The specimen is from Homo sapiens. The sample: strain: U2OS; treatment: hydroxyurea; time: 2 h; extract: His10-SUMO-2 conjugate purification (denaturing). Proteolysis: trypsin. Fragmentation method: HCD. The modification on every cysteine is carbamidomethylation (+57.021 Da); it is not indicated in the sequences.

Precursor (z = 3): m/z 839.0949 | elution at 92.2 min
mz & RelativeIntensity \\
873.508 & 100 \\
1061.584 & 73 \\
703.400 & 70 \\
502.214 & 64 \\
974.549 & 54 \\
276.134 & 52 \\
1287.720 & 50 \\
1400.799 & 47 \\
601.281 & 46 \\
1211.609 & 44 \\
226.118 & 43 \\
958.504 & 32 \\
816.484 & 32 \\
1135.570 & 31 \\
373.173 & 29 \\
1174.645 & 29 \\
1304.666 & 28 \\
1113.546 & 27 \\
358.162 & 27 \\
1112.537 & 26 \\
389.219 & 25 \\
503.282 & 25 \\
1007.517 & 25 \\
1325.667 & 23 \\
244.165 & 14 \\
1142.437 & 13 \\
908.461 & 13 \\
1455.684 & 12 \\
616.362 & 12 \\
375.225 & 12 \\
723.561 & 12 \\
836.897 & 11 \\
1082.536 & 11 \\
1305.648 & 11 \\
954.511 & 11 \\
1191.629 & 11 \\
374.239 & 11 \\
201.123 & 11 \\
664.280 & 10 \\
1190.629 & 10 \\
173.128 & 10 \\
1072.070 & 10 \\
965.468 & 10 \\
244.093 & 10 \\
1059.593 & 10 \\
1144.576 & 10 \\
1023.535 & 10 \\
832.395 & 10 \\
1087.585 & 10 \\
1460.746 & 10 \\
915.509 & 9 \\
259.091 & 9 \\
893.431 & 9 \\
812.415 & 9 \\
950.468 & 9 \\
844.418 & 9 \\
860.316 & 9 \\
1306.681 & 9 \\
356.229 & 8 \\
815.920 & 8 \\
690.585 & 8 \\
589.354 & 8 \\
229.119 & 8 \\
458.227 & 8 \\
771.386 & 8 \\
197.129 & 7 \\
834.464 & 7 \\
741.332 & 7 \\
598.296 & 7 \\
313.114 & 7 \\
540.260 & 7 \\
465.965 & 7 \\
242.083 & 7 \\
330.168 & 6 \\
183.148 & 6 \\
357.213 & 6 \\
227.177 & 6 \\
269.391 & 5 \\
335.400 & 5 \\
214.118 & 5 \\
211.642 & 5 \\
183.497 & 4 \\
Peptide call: (+43.01)-TVEEVLGHFGVNESTGLSLEQVK (99%)
Molecular formula: C109H175N29O39 | Theoretical neutral mass: 2514.2602 Da | Bonds covered: 18 of 22 | From protein: Sarcoplasmic/endoplasmic reticulum calcium ATPase 2 (ATP2A2, P16615) | Location: 8-30 | Stretches of unproven order: T1-E3, L6-G7, V22-K23
Explained peaks:
173.128,LS-CO internal
201.123,LS internal
214.118,VN internal
226.118,b2-H2O
229.119,VE internal
244.093,NE internal
259.091,EE internal
330.168,SLE internal
356.229,y3-H2O
357.213,y3-NH3
358.162,VEE internal
373.173,b3
374.239,y3
458.227,SLEQ internal
502.214,b4
503.282,y4
601.281,b5
616.362,y5
703.400,y6
771.386,b7
816.484,y7
873.508,y8
908.461,b8
950.468,b18^2
974.549,y9
1007.517,y19^2
1061.584,y10
1072.070,y20^2
1112.537,b10
1113.546,b10 iso1
1135.570,b21^2
1190.629,y11
1191.629,y11 iso1
1211.609,b11
1304.666,y12
1325.667,b12
1460.746,y14